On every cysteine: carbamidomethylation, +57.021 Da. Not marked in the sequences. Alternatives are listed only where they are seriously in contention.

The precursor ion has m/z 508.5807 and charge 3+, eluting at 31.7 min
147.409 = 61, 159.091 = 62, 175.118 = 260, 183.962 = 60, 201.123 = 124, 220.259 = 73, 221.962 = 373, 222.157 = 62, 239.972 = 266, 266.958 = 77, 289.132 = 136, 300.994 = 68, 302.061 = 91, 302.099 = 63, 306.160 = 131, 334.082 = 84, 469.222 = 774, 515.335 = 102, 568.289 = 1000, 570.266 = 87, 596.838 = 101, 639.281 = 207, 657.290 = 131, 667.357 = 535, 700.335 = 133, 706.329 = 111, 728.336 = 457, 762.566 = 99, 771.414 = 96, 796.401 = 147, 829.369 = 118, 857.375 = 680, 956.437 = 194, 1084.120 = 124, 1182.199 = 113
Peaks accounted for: 175.118 -> y1+ +R; 306.160 -> y2+ +M; 469.222 -> y3+ +Y; 568.289 -> y4+ +V; 667.357 -> y5+ +V; 796.401 -> y6+ +E; 570.266 -> b6+; 657.290 -> b7+ +S; 728.336 -> b8+ +A; 857.375 -> b9+ +E; 956.437 -> b10+ +V; 289.132 -> y2-NH3+; 639.281 -> b7-H2O+; 700.335 -> a8+
Interpretation: N(+0.98)GRPSGSAEVVYMR
Conf.: 95%
Modifications: deamidation on N1 | Molecular formula: C63H102N20O22S | Error: +0.3 ppm | Matched intensity: 68% | Bonds covered: 8 of 13 | Observed mass: 1522.720 Da | Residues the ladder does not order: N1-G6

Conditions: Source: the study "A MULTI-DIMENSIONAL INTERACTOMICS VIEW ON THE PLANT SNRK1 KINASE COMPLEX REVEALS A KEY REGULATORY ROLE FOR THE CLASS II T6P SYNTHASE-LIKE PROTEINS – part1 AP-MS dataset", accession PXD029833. Sample organism: Arabidopsis thaliana. Proteins were proteolysed with trypsin.